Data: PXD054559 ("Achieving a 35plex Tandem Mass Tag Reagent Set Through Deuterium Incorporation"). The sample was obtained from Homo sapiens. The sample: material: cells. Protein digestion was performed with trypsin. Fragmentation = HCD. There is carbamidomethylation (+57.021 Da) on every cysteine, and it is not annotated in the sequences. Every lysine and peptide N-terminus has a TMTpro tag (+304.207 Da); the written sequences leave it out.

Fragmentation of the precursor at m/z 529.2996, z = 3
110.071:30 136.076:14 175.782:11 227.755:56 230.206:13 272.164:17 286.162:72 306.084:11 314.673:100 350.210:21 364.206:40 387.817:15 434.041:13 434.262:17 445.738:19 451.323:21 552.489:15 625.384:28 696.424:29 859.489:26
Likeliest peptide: EHGVYASSK (99%)
Chemical formula: C58[13C]14H114N14[15N]4O21 | Monoisotopic mass: 1584.8757 Da | Precursor error: +0.8 ppm | Matched intensity: 70% | Backbone bonds with an ion: 7 of 8 | Protein match: Pre-mRNA-splicing factor ATP-dependent RNA helicase PRP16 (DHX38, Q92620) | Protein positions: 141-149
Interpreted peaks: 110.071 -> imm H, 136.076 -> imm Y, 286.162 -> b2++, 314.673 -> b3++, 364.206 -> b4++, 434.262 -> b1, 445.738 -> b5++, 451.323 -> y1, 625.384 -> y3, 696.424 -> y4, 859.489 -> y5